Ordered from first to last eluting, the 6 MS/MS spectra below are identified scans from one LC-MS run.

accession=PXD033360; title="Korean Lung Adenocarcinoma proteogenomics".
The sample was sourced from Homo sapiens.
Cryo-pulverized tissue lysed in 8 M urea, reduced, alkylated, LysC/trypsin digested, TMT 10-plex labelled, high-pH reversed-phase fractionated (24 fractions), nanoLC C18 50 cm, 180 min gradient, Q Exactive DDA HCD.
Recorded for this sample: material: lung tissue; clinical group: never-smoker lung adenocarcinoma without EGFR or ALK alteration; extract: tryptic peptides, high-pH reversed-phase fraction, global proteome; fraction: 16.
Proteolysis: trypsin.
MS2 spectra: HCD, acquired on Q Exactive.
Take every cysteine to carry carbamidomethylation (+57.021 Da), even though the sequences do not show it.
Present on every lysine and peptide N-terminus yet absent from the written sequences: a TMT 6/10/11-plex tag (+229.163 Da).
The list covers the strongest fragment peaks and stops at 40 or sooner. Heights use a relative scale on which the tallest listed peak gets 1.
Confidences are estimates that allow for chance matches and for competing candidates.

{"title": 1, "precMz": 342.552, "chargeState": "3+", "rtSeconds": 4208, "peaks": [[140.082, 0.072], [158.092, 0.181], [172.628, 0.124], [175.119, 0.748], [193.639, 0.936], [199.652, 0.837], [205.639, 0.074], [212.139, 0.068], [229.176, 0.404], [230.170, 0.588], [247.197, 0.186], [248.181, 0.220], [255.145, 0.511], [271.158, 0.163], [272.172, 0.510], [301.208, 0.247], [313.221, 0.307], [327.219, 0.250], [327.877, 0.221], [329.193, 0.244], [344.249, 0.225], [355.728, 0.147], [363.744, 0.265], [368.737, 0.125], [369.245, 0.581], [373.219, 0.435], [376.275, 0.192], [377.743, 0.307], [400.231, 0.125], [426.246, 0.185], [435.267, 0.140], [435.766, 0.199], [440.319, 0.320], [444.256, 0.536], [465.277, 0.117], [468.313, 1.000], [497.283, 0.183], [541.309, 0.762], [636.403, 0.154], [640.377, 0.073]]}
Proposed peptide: RVPATPR (secure)
Modifications: only the fixed ones
Chemical formula: C42[13C]4H81N14[15N]O11
Matched intensity: 58%
Residues whose order the peaks leave open: none
Assignments:
y1-NH3: 158.09
y1: 175.12
b1++: 193.64
intact tag: 230.17
y2-NH3: 255.15
y5++: 271.16
y2: 272.17
b4++: 327.22
b5-H2O++: 368.74
y3: 373.22
b5++: 377.74
y4-H2O: 426.25
y4: 444.26
b2-NH3: 468.31
y5: 541.31
b4-NH3: 636.40
y6: 640.38

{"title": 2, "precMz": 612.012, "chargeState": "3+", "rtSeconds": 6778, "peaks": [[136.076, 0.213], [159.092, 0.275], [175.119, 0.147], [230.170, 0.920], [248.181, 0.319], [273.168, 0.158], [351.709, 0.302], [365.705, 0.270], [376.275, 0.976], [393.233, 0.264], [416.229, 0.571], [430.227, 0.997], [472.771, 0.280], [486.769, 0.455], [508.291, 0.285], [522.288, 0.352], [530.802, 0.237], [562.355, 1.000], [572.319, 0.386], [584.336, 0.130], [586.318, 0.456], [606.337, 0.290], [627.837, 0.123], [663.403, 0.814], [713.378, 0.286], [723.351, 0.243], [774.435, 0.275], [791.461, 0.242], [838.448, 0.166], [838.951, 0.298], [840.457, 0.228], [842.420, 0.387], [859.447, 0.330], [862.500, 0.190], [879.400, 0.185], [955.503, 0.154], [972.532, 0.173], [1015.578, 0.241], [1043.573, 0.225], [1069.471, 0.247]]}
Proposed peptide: TRNEELAQTWK (secure)
Modifications: only the fixed ones
Chemical formula: C75[13C]8H134N20[15N]2O24
Matched intensity: 69%
Residues whose order the peaks leave open: T1-E4
Assignments:
imm. W: 159.09
intact tag: 230.17
y2-NH3++: 273.17
b4++: 365.71
y1: 376.28
b5++: 430.23
b6++: 486.77
b7++: 522.29
y2: 562.36
b3-NH3: 584.34
b8++: 586.32
parent-NH3+++: 606.34
b9-H2O++: 627.84
y3: 663.40
b4-NH3: 713.38
y4-NH3: 774.44
y4: 791.46
b5-NH3: 842.42
b5: 859.45
y5: 862.50
b6-NH3: 955.50
b6: 972.53
a7: 1015.58
b7: 1043.57

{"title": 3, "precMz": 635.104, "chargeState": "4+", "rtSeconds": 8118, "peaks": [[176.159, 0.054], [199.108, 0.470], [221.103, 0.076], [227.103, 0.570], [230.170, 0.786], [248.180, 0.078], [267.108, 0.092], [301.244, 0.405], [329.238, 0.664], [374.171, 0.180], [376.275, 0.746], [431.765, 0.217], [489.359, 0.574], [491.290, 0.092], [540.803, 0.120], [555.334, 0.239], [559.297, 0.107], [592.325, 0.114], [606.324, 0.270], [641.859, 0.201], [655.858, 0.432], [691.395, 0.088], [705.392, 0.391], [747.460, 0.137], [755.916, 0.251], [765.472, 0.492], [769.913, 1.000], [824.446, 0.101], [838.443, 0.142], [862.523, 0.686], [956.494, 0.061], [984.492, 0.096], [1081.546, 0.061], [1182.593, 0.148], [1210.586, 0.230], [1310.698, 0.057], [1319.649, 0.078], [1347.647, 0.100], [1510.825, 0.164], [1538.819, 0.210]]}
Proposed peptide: VPEARPNSMVVEHPEFLK (secure)
Modifications: only the fixed ones
Chemical formula: C109[13C]8H187N27[15N]2O31S
Matched intensity: 84%
Residues whose order the peaks leave open: P2-E3, A4-S8, E15-F16
Assignments:
internal-PE-CO: 199.11
internal-PE: 227.10
intact tag: 230.17
internal-EH: 267.11
a1: 301.24
b1: 329.24
internal-PEF: 374.17
y1: 376.28
y5++: 431.77
y2: 489.36
y6-H2O++: 491.29
b8++: 540.80
b3: 555.33
b13+++: 559.30
b9++: 606.32
b10++: 655.86
b11++: 705.39
y4-H2O: 747.46
y4: 765.47
b12++: 769.91
b13++: 838.44
y5: 862.52
b10: 1310.70
a12: 1510.83
b12: 1538.82

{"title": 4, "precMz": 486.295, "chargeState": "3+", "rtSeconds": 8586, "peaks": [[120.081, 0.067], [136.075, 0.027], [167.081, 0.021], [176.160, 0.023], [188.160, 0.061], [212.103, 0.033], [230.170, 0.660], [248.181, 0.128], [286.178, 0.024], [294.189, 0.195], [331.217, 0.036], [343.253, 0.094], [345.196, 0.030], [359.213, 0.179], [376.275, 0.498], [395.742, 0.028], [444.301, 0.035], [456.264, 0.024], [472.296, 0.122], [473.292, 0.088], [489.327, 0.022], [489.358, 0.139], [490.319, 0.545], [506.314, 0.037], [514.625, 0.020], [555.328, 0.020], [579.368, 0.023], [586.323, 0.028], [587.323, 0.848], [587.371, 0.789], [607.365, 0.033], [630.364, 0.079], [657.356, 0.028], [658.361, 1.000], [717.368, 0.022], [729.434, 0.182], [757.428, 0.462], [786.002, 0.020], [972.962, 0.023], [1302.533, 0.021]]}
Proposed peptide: EIDAVLPNK (secure)
Modifications: only the fixed ones
Chemical formula: C60[13C]8H115N13[15N]2O19
Matched intensity: 86%
Residues whose order the peaks leave open: none
Assignments:
internal-PN: 212.10
intact tag: 230.17
y3++: 294.19
a1: 331.22
b1: 359.21
y1: 376.28
a2: 444.30
b2: 472.30
y2-NH3: 473.29
y2: 490.32
b3: 587.32
y3: 587.37
a4: 630.36
b4: 658.36
a5: 729.43
b5: 757.43

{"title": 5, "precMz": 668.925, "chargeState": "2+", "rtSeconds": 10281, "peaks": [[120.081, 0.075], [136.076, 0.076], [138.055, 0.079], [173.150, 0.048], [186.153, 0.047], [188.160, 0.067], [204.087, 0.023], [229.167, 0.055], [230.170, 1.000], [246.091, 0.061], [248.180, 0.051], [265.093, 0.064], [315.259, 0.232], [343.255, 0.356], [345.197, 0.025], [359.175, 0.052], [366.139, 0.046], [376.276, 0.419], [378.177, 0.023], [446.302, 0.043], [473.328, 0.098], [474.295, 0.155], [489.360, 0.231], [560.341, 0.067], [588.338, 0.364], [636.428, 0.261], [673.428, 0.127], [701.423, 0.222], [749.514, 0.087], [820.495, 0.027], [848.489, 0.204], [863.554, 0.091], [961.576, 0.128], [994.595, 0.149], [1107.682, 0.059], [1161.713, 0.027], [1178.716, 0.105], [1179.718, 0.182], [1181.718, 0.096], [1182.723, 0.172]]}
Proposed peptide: LMNIFLK (secure)
Modifications: only the fixed ones
Chemical formula: C58[13C]8H111N11[15N]2O13S
Matched intensity: 76%
Residues whose order the peaks leave open: none
Assignments:
imm. F: 120.08
intact tag: 230.17
internal-MN: 246.09
a1: 315.26
b1: 343.26
internal-MNI: 359.18
y1: 376.28
a2: 446.30
b2: 474.30
y2: 489.36
a3: 560.34
b3: 588.34
y3: 636.43
a4: 673.43
b4: 701.42
y4: 749.51
a5: 820.50
b5: 848.49
y5: 863.55
b6: 961.58
y6: 994.60

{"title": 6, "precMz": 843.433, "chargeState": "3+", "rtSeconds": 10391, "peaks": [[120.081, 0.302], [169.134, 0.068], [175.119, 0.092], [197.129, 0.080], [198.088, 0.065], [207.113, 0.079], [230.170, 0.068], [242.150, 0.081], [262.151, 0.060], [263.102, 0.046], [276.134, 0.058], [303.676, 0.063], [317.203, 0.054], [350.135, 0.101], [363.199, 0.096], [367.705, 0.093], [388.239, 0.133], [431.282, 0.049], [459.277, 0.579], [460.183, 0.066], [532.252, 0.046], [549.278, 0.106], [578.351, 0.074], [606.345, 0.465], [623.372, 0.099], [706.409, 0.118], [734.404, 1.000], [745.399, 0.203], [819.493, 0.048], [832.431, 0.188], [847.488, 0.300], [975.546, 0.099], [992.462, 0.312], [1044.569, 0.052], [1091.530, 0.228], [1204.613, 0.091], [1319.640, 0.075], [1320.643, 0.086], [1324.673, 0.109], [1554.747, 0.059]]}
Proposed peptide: SAAFQIQSFDIVCSPVWTSR (secure)
Modifications: only the fixed ones
Chemical formula: C111[13C]4H175N28[15N]O33S
Matched intensity: 91%
Residues whose order the peaks leave open: S8-F9, P15-V16
Assignments:
imm. F: 120.08
internal-PV-CO: 169.13
y1: 175.12
internal-PV: 197.13
intact tag: 230.17
internal-QI: 242.15
y2: 262.15
internal-FD: 263.10
internal-FQ: 276.13
b1: 317.20
internal-SFD: 350.14
y3: 363.20
b2: 388.24
a3: 431.28
b3: 459.28
y4-NH3: 532.25
y4: 549.28
a4: 578.35
b4: 606.35
a5: 706.41
b5: 734.40
y6: 745.40
a6: 819.49
y7: 832.43
b6: 847.49
b7: 975.55
y8: 992.46
b8-H2O: 1044.57
y9: 1091.53
y10: 1204.61
y11: 1319.64
y11 M+1: 1320.64
b10: 1324.67